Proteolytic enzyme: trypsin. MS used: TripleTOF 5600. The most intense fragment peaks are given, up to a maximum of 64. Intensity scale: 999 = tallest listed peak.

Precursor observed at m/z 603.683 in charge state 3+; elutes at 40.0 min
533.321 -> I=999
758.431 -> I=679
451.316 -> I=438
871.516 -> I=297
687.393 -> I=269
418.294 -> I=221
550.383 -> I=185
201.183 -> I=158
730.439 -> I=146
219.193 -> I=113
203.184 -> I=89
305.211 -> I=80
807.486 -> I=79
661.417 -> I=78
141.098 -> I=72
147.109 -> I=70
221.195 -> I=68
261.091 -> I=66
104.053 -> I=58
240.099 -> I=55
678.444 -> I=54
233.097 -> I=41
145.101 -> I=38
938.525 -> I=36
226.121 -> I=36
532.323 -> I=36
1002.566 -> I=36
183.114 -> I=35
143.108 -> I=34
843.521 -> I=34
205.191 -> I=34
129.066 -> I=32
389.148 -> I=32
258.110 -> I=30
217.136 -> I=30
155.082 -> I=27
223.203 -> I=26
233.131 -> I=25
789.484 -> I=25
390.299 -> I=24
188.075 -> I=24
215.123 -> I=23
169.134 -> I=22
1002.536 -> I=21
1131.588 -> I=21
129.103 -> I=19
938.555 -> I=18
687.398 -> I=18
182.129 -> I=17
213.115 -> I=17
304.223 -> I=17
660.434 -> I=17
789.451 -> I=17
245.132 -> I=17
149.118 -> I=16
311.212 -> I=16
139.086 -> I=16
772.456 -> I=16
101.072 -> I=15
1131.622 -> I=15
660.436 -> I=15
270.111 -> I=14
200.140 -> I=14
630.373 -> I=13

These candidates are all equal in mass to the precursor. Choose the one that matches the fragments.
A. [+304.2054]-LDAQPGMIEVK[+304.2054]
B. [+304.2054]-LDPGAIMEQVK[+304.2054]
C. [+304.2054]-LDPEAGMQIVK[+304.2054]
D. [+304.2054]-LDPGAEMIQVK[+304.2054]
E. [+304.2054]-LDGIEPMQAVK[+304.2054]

Candidate B, [+304.2054]-LDPGAIMEQVK[+304.2054]. Matched fragment ions of the b and y series: 4 for A, 12 for B, 5 for C, 9 for D and 5 for E.

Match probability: 99%
Ions assigned:
451.32,y1
550.38,y2
678.44,y3
807.49,y4
938.53,y5
418.29,b1
533.32,b2
630.37,b3
687.40,b4
758.43,b5
871.52,b6
1131.59,b8
660.43,y3-H2O
661.42,y3-NH3
390.30,a1
730.44,a5
843.52,a6
129.07,internal-GA
155.08,internal-PG
217.14,internal-IM-CO
233.10,internal-ME-CO
245.13,internal-IM
261.09,internal-ME
389.15,internal-MEQ
101.07,immonium Q
104.05,immonium M
305.21,intact tag